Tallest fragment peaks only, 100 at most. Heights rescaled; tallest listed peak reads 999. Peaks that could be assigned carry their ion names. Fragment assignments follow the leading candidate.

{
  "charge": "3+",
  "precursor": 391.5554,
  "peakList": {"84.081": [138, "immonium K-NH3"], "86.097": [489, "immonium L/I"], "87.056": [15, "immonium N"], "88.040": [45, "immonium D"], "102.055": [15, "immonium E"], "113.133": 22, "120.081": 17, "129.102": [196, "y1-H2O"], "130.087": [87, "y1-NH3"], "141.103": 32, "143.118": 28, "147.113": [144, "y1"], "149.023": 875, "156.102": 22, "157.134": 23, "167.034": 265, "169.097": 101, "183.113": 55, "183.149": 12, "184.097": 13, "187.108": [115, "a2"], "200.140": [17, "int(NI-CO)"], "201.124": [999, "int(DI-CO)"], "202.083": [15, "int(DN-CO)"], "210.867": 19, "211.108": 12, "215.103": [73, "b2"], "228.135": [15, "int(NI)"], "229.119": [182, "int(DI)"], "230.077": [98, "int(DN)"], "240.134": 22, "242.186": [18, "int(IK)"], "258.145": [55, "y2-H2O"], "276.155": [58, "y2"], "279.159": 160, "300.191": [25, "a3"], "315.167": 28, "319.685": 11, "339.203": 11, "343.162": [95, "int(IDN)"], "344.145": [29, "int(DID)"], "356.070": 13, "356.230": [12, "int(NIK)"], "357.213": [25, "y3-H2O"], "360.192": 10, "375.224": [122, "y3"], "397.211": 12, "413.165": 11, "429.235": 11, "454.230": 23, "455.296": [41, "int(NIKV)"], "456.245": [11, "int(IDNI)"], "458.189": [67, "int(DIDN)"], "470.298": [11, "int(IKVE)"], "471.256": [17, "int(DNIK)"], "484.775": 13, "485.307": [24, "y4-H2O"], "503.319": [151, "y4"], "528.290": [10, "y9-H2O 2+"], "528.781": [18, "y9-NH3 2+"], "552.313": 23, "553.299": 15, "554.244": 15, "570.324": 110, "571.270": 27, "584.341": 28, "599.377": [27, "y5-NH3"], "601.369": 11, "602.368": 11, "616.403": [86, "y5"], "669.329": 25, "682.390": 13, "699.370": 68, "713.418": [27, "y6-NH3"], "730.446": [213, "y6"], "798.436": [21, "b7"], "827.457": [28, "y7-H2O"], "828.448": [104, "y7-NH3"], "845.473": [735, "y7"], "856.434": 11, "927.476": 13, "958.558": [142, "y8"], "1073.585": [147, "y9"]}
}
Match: VDIDNIKVEK
Probability correct: 99%
Molecular formula: C51H89N13O18; Monoisotopic mass: 1171.6449 Da; Matched intensity: 69%; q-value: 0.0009; Organism: Candidatus Nitrosocaldus

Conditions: This sample is of Candidatus Nitrosocaldus cavascurensis origin. Sample details: material: cell membrane fraction; medium: freshwater medium with 1 mM ammonium chloride and 1 mM pyruvate; setting: bioreactor batch culture at 68 °C, pH 7.0; extract: n-dodecyl-beta-D-maltoside solubilized membrane proteins, blue-native PAGE gel bands. Enzymatic digestion was performed using trypsin. The instrument was Q Exactive HF. Processing: isotope clusters collapsed and converted to charge 1; other peaks left as measured.